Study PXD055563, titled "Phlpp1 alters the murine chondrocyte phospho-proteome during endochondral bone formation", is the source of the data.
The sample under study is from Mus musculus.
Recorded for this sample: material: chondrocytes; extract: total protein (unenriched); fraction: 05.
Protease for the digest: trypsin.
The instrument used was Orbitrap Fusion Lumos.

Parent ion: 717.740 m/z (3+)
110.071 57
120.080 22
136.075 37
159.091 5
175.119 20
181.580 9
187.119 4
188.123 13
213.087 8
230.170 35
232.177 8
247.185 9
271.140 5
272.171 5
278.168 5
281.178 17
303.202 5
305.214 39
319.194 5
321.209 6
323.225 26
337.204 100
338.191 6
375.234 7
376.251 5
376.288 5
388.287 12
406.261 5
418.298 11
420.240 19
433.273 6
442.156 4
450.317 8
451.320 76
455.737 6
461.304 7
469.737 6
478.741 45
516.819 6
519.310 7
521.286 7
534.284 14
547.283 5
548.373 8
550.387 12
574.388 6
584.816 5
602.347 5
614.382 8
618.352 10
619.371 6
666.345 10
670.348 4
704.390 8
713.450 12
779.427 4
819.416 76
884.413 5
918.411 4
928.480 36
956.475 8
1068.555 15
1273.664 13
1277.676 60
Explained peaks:
  451.32 y1
  550.39 y2
  713.45 y3
  420.24 b1
  534.28 b2
  704.39 b4
  819.42 b5
  956.48 b6
  478.74 b6^2
  584.82 b8^2
  670.35 b10^2
  469.74 b6-H2O^2
  619.37 a3
  928.48 a6
  271.14 internal-VGN
  110.07 imm. H
  136.08 imm. Y
  305.21 intact tag
First choice: [TMTpro]-DNLGDHLVGNVYVK[TMTpro]
How sure: 99%
Modifications: a TMTpro tag on the N-terminus and a TMTpro tag on K14
Formula: C84[13C]14H157N21[15N]4O28
Bond coverage: 10 of 13
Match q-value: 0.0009
Observed mass: 2150.198 Da
Order not shown by the fragments: L3-G4, L7-V8, G9-N10